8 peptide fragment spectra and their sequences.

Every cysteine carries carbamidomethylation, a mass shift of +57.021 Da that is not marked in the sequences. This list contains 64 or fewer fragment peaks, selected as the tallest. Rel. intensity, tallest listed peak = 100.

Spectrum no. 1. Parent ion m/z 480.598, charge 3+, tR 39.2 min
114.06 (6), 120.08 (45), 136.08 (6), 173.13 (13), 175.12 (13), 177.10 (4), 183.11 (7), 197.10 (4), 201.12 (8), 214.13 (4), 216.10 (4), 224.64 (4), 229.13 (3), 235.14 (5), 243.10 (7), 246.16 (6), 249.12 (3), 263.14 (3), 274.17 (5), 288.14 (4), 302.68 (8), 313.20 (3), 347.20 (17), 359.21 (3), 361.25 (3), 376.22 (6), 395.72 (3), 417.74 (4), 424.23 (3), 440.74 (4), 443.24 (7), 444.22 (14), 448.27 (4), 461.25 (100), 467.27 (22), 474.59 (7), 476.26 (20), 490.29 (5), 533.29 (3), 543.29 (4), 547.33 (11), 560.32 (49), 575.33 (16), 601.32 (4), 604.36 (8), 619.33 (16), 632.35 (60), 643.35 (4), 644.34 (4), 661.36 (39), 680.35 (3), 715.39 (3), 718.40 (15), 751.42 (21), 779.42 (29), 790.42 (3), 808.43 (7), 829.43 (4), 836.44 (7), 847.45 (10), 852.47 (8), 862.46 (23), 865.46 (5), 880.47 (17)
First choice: GRVYVGFTVNTAR (prob. 99%)
Formula: C64H102N20O18
Calculated mass: 1438.7681 Da
Explained intensity: 82%
Fragment matches: 175.12 is y1 | 246.16 is y2 | 347.20 is y3 | 461.25 is y4 | 560.32 is y5 | 661.36 is y6 | 808.43 is y7 | 865.46 is y8 | 214.13 is b2 | 313.20 is b3 | 476.26 is b4 | 575.33 is b5 | 632.35 is b6 | 779.42 is b7 | 880.47 is b8 | 440.74 is b8²⁺ | 229.13 is y2-NH3 | 443.24 is y4-H2O | 444.22 is y4-NH3 | 543.29 is y5-NH3 | 643.35 is y6-H2O | 644.34 is y6-NH3 | 790.42 is y7-H2O | 395.72 is y7-H2O²⁺ | 847.45 is y8-H2O | 424.23 is y8-H2O²⁺ | 197.10 is b2-NH3 | 862.46 is b8-H2O | 448.27 is a4 | 547.33 is a5 | 604.36 is a6 | 751.42 is a7 | 852.47 is a8 | 474.59 is precursor-H2O³⁺ | 173.13 is TV-CO internal | 183.11 is TV-H2O internal | 201.12 is TV internal | 216.10 is NT internal | 235.14 is VY-CO internal | 249.12 is FT internal | 263.14 is VY internal | 120.08 is Imm-F | 136.08 is Imm-Y

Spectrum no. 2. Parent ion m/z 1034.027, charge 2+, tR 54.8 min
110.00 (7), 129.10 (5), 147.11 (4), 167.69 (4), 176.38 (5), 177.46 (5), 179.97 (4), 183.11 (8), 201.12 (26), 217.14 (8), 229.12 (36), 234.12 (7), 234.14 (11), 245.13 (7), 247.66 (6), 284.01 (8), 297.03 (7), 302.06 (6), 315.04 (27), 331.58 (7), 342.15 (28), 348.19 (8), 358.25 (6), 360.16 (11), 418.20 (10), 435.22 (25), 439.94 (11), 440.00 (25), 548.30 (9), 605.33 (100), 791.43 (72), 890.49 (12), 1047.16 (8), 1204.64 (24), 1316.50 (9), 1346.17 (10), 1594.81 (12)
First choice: EVMLENFSNLVSVGLSNSK (prob. 99%)
Formula: C89H147N23O31S
Calculated mass: 2066.0354 Da
Explained intensity: 71%
Fragment matches: 147.11 is y1 | 234.14 is y2 | 348.19 is y3 | 435.22 is y4 | 548.30 is y5 | 605.33 is y6 | 791.43 is y8 | 890.49 is y9 | 1204.64 is y12 | 1594.81 is y15 | 229.12 is b2 | 360.16 is b3 | 129.10 is y1-H2O | 418.20 is y4-NH3 | 342.15 is b3-H2O | 201.12 is a2 | 217.14 is ML-CO internal | 245.13 is ML internal

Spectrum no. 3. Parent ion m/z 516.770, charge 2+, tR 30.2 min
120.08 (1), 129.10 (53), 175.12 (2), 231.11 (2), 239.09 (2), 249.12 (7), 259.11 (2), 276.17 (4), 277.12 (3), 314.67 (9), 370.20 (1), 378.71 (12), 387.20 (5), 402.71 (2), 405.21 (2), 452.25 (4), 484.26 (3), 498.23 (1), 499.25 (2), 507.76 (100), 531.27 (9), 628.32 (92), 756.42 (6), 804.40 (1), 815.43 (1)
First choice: EFKPPQMR (prob. 99%)
Formula: C46H73N13O12S
Calculated mass: 1031.5222 Da
Explained intensity: 81%
Fragment matches: 175.12 is y1 | 531.27 is y4 | 628.32 is y5 | 314.67 is y5²⁺ | 756.42 is y6 | 378.71 is y6²⁺ | 452.25 is y7²⁺ | 277.12 is b2 | 405.21 is b3 | 370.20 is y6-NH3²⁺ | 259.11 is b2-H2O | 387.20 is b3-H2O | 484.26 is b4-H2O | 249.12 is a2 | 507.76 is precursor-H2O²⁺ | 276.17 is FK internal | 120.08 is Imm-F

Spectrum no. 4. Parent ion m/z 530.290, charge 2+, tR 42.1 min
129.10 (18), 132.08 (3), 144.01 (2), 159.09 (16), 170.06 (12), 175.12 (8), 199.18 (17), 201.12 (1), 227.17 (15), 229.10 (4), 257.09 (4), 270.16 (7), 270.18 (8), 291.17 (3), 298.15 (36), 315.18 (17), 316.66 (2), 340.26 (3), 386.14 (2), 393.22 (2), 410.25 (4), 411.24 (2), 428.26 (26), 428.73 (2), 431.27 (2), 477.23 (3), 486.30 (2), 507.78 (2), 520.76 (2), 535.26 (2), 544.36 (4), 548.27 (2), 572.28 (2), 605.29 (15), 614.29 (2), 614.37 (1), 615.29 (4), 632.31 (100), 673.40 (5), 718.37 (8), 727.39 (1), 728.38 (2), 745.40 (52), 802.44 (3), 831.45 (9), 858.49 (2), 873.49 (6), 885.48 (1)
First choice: WKIPSSWR (prob. 99%)
Formula: C51H74N14O11
Calculated mass: 1058.5661 Da
Explained intensity: 62%
Fragment matches: 175.12 is y1 | 535.26 is y4 | 632.31 is y5 | 316.66 is y5²⁺ | 745.40 is y6 | 873.49 is y7 | 315.18 is b2 | 428.26 is b3 | 615.29 is y5-NH3 | 727.39 is y6-H2O | 298.15 is b2-NH3 | 410.25 is b3-H2O | 411.24 is b3-NH3 | 159.09 is Imm-W

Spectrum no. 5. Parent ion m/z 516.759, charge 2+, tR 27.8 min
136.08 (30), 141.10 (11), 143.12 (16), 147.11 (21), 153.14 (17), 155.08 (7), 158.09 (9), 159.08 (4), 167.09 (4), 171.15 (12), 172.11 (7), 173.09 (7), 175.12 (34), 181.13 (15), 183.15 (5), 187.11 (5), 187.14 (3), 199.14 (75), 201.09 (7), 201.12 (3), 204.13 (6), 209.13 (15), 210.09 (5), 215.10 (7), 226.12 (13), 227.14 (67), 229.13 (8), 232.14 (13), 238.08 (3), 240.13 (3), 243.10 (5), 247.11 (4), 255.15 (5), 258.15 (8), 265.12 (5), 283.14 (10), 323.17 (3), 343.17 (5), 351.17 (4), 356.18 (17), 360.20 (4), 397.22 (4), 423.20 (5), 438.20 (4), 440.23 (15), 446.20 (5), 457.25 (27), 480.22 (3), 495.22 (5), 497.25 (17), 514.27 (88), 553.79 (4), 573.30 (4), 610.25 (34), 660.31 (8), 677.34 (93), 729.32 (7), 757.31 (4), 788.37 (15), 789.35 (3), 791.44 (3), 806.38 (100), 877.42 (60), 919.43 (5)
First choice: [Acetyl]-LAEYGPQGR (prob. 99%)
Formula: C45H69N13O15
Calculated mass: 1031.5036 Da
Explained intensity: 74%
Fragment matches: 175.12 is y1 | 232.14 is y2 | 360.20 is y3 | 457.25 is y4 | 229.13 is y4²⁺ | 514.27 is y5 | 677.34 is y6 | 806.38 is y7 | 877.42 is y8 | 227.14 is b2 | 356.18 is b3 | 158.09 is y1-NH3 | 343.17 is y3-NH3 | 440.23 is y4-NH3 | 497.25 is y5-NH3 | 660.31 is y6-NH3 | 788.37 is y7-H2O | 789.35 is y7-NH3 | 209.13 is b2-H2O | 199.14 is a2 | 155.08 is GP internal | 173.09 is AE-CO internal | 201.09 is AE internal | 226.12 is PQ internal | 283.14 is GPQ internal | 446.20 is YGPQ internal | 136.08 is Imm-Y

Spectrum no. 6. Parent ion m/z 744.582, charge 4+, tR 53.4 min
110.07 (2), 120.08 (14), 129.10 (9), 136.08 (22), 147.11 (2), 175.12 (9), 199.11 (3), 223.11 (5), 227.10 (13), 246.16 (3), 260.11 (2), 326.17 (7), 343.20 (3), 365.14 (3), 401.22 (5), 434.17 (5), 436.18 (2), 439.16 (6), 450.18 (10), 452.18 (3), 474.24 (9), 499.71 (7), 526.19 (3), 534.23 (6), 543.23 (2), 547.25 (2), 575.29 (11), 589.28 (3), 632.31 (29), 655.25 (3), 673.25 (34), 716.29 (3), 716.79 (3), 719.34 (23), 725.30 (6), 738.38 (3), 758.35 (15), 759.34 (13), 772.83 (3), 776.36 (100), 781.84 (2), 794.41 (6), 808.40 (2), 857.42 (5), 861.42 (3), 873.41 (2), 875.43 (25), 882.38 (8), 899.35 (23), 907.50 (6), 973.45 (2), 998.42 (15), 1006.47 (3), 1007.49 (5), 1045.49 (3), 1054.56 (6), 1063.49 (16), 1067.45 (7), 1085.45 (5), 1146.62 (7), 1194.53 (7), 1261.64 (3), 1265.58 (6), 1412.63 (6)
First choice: FSHDADPEVSYNSIFAMGMVGSGTNNAR isolated at M+1 (prob. 90%)
Formula: C126H188N36O44S2
Calculated mass: 2973.3022 Da
Explained intensity: 85%
Fragment matches: 175.12 is y1 | 246.16 is y2 | 474.24 is y4 | 575.29 is y5 | 632.31 is y6 | 719.34 is y7 | 776.36 is y8 | 875.43 is y9 | 1006.47 is y10 | 1063.49 is y11 | 1194.53 is y12 | 1265.58 is y13 | 1412.63 is y14 | 673.25 is b6 | 899.35 is b8 | 450.18 is b8²⁺ | 998.42 is b9 | 499.71 is b9²⁺ | 1085.45 is b10 | 543.23 is b10²⁺ | 725.30 is b13²⁺ | 781.84 is b14²⁺ | 758.35 is y8-H2O | 759.34 is y8-NH3 | 857.42 is y9-H2O | 1045.49 is y11-H2O | 655.25 is b6-H2O | 1067.45 is b10-H2O | 534.23 is b10-H2O²⁺ | 716.29 is b13-H2O²⁺ | 716.79 is b13-NH3²⁺ | 772.83 is b14-H2O²⁺ | 882.38 is b16-NH3²⁺ | 199.11 is PE-CO internal | 227.10 is PE internal | 260.11 is AMG internal | 326.17 is PEV internal | 365.14 is SYN internal | 439.16 is HDAD internal | 452.18 is SYNS internal | 110.07 is Imm-H | 120.08 is Imm-F | 136.08 is Imm-Y

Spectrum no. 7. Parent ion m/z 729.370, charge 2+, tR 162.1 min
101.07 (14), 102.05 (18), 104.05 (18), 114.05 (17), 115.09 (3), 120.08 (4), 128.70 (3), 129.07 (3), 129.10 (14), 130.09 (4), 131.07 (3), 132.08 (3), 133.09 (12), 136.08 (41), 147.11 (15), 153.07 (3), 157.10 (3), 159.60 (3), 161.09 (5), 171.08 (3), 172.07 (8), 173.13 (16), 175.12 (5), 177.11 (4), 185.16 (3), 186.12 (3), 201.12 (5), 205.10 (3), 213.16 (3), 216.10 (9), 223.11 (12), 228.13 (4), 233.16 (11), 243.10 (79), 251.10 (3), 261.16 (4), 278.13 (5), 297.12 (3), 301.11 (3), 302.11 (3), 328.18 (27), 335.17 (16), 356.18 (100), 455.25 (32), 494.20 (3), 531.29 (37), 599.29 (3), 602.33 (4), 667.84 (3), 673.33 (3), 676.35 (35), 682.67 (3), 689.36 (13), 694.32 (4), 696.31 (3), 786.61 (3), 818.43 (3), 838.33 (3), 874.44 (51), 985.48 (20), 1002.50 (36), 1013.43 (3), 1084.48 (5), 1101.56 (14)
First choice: [Carbamyl]-AELVQGQSAPVGMK (prob. 98%)
Formula: C61H104N18O21S
Calculated mass: 1456.7344 Da
Explained intensity: 36%
Fragment matches: 147.11 is y1 | 335.17 is y3 | 531.29 is y5 | 602.33 is y6 | 689.36 is y7 | 874.44 is y9 | 1002.50 is y10 | 1101.56 is y11 | 129.10 is y1-H2O | 130.09 is y1-NH3 | 985.48 is y10-NH3 | 216.10 is a2 | 101.07 is Imm-Q | 102.05 is Imm-E | 104.05 is Imm-M

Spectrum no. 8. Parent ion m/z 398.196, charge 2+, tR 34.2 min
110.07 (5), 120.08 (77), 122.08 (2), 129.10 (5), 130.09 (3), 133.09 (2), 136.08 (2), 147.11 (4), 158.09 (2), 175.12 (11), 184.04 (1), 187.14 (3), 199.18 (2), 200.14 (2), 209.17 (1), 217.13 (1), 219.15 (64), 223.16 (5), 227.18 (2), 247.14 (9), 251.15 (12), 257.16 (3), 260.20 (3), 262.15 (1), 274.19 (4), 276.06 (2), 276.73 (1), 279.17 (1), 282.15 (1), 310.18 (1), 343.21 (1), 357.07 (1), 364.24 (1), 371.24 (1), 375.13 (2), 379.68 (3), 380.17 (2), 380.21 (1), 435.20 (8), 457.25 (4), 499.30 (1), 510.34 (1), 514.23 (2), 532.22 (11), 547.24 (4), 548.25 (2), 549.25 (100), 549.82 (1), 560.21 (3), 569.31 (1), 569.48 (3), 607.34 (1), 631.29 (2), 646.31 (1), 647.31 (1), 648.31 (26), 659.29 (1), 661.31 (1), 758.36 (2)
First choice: FVN[Deamidated]CVR (prob. 90%)
Formula: C34H54N10O10S
Calculated mass: 794.3745 Da
Explained intensity: 74%
Fragment matches: 175.12 is y1 | 274.19 is y2 | 549.25 is y4 | 648.31 is y5 | 247.14 is b2 | 158.09 is y1-NH3 | 257.16 is y2-NH3 | 532.22 is y4-NH3 | 631.29 is y5-NH3 | 219.15 is a2 | 276.06 is N[Deamidated]C internal | 375.13 is VN[Deamidated]C internal | 120.08 is Imm-F

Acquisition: Organism(s): Homo sapiens. Protease for the digest: trypsin. Fragmented using HCD.